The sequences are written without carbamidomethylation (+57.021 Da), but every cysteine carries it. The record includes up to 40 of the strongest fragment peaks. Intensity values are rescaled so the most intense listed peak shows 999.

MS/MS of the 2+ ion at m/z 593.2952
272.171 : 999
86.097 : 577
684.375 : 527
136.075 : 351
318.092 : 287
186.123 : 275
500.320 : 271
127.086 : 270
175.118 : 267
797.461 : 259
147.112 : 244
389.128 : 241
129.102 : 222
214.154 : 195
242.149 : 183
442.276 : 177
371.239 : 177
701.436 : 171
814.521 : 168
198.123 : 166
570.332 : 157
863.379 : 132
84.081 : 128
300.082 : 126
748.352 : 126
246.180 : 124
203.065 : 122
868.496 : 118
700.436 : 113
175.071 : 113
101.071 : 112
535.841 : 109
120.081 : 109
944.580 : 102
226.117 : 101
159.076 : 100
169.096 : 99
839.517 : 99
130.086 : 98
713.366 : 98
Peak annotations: 175.118 y1; 272.171 y2; 371.239 y3; 442.276 y4; 570.332 y5; 684.375 y6; 797.461 y7; 868.496 y8; 203.065 b2; 318.092 b3; 389.128 b4; 300.082 b3-H2O; 175.071 a2; 86.097 imm(L/I); 101.071 imm(Q)
Best candidate: DSDALNQAVPR
Match confidence: confident
PTMs: none
Theoretical neutral mass: 1184.5786 Da
Matched intensity: 51%
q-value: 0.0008
Observed mass: 1184.576 Da
Order taken from the database: D1-S2

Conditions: Digestion was done with trypsin. MS/MS on Q Exactive, fragmentation by HCD.